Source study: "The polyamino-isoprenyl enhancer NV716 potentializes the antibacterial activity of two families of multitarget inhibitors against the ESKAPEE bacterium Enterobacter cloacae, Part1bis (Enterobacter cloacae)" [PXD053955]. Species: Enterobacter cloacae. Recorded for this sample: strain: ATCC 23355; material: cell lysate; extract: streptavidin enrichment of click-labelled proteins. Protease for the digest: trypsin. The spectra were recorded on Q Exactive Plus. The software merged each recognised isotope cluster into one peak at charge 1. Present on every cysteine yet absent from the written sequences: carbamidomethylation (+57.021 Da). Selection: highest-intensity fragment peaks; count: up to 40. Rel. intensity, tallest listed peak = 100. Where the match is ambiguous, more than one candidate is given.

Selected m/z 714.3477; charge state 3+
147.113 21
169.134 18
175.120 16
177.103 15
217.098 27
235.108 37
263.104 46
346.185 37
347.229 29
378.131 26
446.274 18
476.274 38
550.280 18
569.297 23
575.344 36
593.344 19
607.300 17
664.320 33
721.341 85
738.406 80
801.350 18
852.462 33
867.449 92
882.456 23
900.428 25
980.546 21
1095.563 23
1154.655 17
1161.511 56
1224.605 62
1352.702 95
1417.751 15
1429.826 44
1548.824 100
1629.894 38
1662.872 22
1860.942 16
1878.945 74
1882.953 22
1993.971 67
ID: FDDTNPVKEDIEYVESIK
Estimated confidence: confident
Modified residues: none
Chemical formula: C95H145N21O35
Calculated mass: 2140.0212 Da
Backbone bonds with an ion: 15 of 17
Order taken from the database: P6-V7, S16-I17
Matched peaks: y1 = 147.113, y3 = 347.229, y4 = 476.274, y5 = 575.344, y6 = 738.406, y7 = 867.449, y9 = 1095.563, y10 = 1224.605, y11 = 1352.702, y13 = 1548.824, y14 = 1662.872, y15^2+ = 882.456, y16 = 1878.945, y17 = 1993.971, b2 = 263.104, b3 = 378.131, b10 = 1161.511, y16-H2O = 1860.942, a2 = 235.108, internal PVKED = 569.297